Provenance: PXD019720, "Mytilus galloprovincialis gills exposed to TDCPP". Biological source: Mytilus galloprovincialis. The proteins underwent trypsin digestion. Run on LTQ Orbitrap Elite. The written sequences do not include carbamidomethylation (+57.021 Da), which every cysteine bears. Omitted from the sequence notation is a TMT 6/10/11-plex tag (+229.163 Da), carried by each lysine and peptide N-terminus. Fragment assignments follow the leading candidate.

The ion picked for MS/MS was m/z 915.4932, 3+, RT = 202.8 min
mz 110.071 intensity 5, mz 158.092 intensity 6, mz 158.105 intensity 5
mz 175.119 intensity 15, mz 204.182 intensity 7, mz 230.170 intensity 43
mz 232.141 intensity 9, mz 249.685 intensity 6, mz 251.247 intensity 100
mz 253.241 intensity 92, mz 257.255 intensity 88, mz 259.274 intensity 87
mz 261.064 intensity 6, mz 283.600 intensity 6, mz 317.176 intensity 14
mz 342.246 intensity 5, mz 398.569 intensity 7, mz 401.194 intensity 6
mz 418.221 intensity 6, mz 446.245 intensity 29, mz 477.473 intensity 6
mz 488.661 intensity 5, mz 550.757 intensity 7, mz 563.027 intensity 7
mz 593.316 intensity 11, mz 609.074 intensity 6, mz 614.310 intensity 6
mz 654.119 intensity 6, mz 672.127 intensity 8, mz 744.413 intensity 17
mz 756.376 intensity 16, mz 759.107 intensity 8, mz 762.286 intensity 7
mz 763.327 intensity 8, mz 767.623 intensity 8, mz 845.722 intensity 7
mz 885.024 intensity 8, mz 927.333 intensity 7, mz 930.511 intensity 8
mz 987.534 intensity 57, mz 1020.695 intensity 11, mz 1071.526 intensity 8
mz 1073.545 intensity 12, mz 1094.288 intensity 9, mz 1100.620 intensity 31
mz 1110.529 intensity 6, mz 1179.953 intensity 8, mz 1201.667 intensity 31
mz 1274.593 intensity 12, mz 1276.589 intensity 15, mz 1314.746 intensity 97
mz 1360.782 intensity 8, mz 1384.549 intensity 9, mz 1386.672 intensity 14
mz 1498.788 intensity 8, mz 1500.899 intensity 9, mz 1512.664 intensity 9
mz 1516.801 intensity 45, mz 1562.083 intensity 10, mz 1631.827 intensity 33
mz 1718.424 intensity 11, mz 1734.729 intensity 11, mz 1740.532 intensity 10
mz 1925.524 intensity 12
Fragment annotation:
175.119 → y1
232.141 → y2
418.221 → y3
744.413 → y6
930.511 → y8
987.534 → y9
1100.620 → y10
1201.667 → y11
1314.746 → y12
1516.801 → y14
1631.827 → y15
446.245 → b2
593.316 → b3
756.376 → b4
158.092 → y1-NH3
401.194 → y3-NH3
614.310 → y5-NH3
1498.788 → y14-H2O
230.170 → intact tag
Top hit: TDFYKDSDLTLGSVLNVWGR (high, 99%)
Modifications: only the fixed ones; Formula: C119[13C]8H196N28[15N]2O37; Precursor mass error: -0.3 ppm; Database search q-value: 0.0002; Neutral mass: 2743.458 Da